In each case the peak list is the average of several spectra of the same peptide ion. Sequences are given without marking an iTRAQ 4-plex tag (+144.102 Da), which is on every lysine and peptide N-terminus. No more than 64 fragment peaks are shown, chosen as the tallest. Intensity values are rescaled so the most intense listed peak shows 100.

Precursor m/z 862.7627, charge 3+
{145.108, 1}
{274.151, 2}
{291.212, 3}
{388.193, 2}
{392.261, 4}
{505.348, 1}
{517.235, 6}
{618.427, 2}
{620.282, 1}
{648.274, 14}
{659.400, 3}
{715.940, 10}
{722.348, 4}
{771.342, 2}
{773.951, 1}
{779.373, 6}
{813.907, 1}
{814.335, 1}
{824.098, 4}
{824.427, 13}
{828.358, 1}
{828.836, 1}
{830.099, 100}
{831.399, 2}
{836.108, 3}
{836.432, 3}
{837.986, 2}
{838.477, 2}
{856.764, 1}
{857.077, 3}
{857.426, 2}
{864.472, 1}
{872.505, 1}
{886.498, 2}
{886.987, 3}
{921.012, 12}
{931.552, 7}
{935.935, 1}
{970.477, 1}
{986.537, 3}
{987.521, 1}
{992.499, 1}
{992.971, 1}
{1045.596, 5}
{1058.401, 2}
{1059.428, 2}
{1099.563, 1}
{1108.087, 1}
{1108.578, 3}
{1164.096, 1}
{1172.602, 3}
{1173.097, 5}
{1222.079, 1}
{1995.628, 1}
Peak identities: 291.212 = y1 +K, 392.261 = y2 +T, 505.348 = y3 +I, 618.427 = y4 +L, 931.552 = y7 +PSE, 1045.596 = y8 +N, 659.400 = y9(2+) +K, 715.940 = y10(2+) +L, 274.151 = b1 +E, 388.193 = b2 +N, 517.235 = b3 +E, 648.274 = b4 +M, 771.342 = b10(2+), 828.358 = b11(2+) +N, 921.012 = y14-H3PO4(2+), 986.537 = y15-H3PO4(2+), 722.348 = b10-H3PO4(2+), 779.373 = b11-H3PO4(2+), 935.935 = b14-H3PO4(2+), 620.282 = a4, 830.099 = parent-H3PO4(3+), 857.077 = parent-NH3(3+), 145.108 = whole tag
Leading candidate: ENEMPS(+79.97)EDLKNPSELITK, 99%
PTMs: phosphorylation on S6
Theoretical neutral mass: 2585.2661 Da
Share of listed intensity explained: 74%
Stretches of unproven order: P5-D8, P12-E14

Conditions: The sample was obtained from Plasmodium falciparum. For these spectra the fragmentation method was HCD.